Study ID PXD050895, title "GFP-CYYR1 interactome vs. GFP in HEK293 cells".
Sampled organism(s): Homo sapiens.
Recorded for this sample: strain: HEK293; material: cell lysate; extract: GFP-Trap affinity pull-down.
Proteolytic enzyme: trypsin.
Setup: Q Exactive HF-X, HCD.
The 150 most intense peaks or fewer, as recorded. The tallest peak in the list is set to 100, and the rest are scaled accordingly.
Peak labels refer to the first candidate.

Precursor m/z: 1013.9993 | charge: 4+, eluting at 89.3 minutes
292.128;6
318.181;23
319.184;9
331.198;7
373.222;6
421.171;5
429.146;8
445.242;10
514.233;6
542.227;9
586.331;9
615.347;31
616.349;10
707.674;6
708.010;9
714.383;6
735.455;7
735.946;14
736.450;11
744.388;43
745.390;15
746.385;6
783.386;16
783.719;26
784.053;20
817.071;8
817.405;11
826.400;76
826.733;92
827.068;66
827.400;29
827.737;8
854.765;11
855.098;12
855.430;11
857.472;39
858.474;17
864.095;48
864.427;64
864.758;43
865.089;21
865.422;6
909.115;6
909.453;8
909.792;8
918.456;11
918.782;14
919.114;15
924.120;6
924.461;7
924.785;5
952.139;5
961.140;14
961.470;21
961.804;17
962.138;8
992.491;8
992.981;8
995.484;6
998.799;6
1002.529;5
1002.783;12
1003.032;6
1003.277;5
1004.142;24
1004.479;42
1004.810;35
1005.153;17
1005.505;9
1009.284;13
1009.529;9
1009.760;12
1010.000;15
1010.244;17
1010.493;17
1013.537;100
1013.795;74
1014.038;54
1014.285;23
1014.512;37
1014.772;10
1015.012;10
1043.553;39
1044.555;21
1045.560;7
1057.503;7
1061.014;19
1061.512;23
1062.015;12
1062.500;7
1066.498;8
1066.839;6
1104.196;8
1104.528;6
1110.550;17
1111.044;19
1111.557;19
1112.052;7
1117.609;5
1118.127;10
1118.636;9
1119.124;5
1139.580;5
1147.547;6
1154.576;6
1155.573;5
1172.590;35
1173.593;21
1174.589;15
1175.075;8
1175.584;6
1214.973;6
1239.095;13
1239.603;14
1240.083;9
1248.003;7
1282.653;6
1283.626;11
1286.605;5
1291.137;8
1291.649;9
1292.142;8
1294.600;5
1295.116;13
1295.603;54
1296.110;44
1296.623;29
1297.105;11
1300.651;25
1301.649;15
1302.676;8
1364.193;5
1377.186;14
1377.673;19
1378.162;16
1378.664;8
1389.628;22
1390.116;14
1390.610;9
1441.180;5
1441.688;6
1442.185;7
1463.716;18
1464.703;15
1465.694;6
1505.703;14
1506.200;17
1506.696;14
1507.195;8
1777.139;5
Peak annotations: 292.128: int. YQ | 331.198: y3 | 421.171: int. YQE | 429.146: b4 | 445.242: y4 | 514.233: a5 | 542.227: b5 | 615.347: y6 | 616.349: y6 M+1 | 707.674: b19+++ | 708.010: b19+++ M+1 | 744.388: y7 | 745.390: y7 M+1 | 783.386: b21+++ | 783.719: b21+++ M+1 | 784.053: b21+++ M+2 | 826.400: b22+++ | 826.733: b22+++ M+1 | 827.068: b22+++ M+2 | 827.400: b22+++ M+3 | 857.472: y8 | 858.474: y8 M+1 | 864.095: b23+++ | 864.427: b23+++ M+1 | 864.758: b23+++ M+2 | 865.089: b23+++ M+3 | 918.456: b24+++ | 961.140: b25+++ | 961.470: b25+++ M+1 | 961.804: b25+++ M+2 | 962.138: b25+++ M+3 | 992.491: b18++ | 1004.142: b26+++ | 1004.479: b26+++ M+1 | 1004.810: b26+++ M+2 | 1005.153: b26+++ M+3 | 1043.553: y9 | 1044.555: y9 M+1 | 1045.560: y9 M+2 | 1061.014: b19++ | 1061.512: b19++ M+1 | 1062.015: b19++ M+2 | 1110.550: b20++ | 1111.044: b20++ M+1 | 1154.576: y10-H2O | 1155.573: y10-H2O M+1 | 1172.590: y10 | 1173.593: y10 M+1 | 1174.589: y10 M+2 | 1175.584: y10 M+3 | 1239.095: b22++ | 1239.603: b22++ M+1 | 1282.653: y11-H2O | 1283.626: y11-NH3 | 1300.651: y11 | 1301.649: y11 M+1 | 1463.716: y12
Best candidate: [Gln->pyro-Glu]-QMEGIYADIPVRRPESSAHVQELYQEWLEGINSPK
Confidence: 90%
Runners-up: none found
Mods: cyclisation to pyroglutamate on the N-terminus | Mass error: -1.4 ppm | Intensity explained: 51% | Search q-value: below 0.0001 | From protein: Nuclear prelamin A recognition factor (NARF, Q9UHQ1) | Position in protein: 399-433 | Taxon: Homo sapiens | Observed mass: 4051.968 Da | Residues whose order the peaks leave open: Q1-G4, Y6-A18, G30-I31, S33-K35